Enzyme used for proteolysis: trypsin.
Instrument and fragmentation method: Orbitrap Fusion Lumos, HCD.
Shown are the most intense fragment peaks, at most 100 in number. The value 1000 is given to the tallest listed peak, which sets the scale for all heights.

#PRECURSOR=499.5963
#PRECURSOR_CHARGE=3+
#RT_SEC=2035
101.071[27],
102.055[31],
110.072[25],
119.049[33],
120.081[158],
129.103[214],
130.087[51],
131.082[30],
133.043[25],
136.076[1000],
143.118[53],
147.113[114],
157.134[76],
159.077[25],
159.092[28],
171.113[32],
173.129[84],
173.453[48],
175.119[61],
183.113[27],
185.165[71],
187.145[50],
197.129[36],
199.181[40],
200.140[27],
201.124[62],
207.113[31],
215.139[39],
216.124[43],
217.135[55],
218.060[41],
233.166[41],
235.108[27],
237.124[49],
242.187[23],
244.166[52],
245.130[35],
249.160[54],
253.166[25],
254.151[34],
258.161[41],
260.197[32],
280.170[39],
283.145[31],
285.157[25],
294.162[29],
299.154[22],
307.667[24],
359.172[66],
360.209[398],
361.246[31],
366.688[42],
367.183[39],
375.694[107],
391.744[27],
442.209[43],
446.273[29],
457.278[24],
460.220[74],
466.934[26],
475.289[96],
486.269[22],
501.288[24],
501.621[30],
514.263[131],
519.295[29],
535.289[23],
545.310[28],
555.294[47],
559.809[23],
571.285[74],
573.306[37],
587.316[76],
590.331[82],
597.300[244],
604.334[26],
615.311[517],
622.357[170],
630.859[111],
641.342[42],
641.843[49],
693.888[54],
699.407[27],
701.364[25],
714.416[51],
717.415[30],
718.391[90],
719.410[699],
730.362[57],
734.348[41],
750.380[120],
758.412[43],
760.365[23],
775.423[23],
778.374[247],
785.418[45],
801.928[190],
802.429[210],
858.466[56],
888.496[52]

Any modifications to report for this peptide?
None to report.

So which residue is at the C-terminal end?
Lysine, written K.

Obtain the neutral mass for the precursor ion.
M = (m/z − 1.00728) × 3 = 1495.767 Da.

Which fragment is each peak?
147.113 y1, 260.197 y2, 361.246 y3, 475.289 y4, 622.357 y5, 719.410 y6, 360.209 y6²⁺, 514.263 b4, 615.311 b5, 778.374 b6, 129.103 y1-H2O, 130.087 y1-NH3, 242.187 y2-H2O, 457.278 y4-H2O, 253.166 b2-NH3, 597.300 b5-H2O, 299.154 b5-H2O²⁺, 760.365 b6-H2O, 486.269 a4, 587.316 a5, 750.380 a6, 187.145 int TL-CO, 197.129 int TL-H2O, 215.139 int TL, 217.135 int PF-CO, 245.130 int PF, 359.172 int PFN, 460.220 int PFNT, 573.306 int PFNTL, 102.055 immonium E, 120.081 immonium F, 136.076 immonium Y

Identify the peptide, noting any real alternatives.
1. LRDETYPFNTLK: 0.99

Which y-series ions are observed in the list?
y1, y2, y3, y4, y5 and y6.